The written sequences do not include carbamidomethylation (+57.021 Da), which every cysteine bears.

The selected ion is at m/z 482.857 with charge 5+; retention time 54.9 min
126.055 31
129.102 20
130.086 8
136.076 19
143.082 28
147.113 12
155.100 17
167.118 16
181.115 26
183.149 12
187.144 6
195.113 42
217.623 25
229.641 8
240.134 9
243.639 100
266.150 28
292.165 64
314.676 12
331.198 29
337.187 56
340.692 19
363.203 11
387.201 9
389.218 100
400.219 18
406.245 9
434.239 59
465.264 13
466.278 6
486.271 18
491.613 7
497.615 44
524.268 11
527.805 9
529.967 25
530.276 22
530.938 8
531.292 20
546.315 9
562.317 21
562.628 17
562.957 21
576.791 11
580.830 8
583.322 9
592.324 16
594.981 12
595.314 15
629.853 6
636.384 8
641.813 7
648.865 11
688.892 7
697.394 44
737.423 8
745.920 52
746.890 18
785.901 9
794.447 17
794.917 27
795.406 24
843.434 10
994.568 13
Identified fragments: 147.113 = y1 +K, 331.198 = y3 +PS, 576.791 = y10^2, 530.276 = y14^3, 843.434 = y15^2 +P, 562.628 = y15^3, 594.981 = y16^3 +P, 143.082 = b2 +AA, 240.134 = b3 +P, 337.187 = b4 +P, 434.239 = b5 +P, 531.292 = b6 +P, 129.102 = y1-H2O, 130.086 = y1-NH3, 400.219 = y4-H3PO4, 524.268 = y9-H2O^2, 527.805 = y10-H3PO4^2, 592.324 = y11-H3PO4^2, 648.865 = y12-H3PO4^2, 697.394 = y13-H3PO4^2, 745.920 = y14-H3PO4^2, 785.901 = y14-H2O^2, 794.447 = y15-H3PO4^2, 406.245 = a5, 266.150 = internal APP, 292.165 = internal PPP, 363.203 = internal APPP, 389.218 = internal PPPP, 486.271 = internal PPPPP, 583.322 = internal PPPPPP, 595.314 = y16^3 M+1
Likeliest peptide: AAPPPPPPPPPLESSPRVKS(+79.97)PSK - weak; alternatively AAPPPPPPPPPLES(+79.97)SPRVKSPSK - very weak; alternatively AAPPPPPPPPPLESS(+79.97)PRVKSPSK - very weak
Precursor neutral mass: 2409.249 Da

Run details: enzyme=trypsin. Setup: Orbitrap Exploris 480, HCD.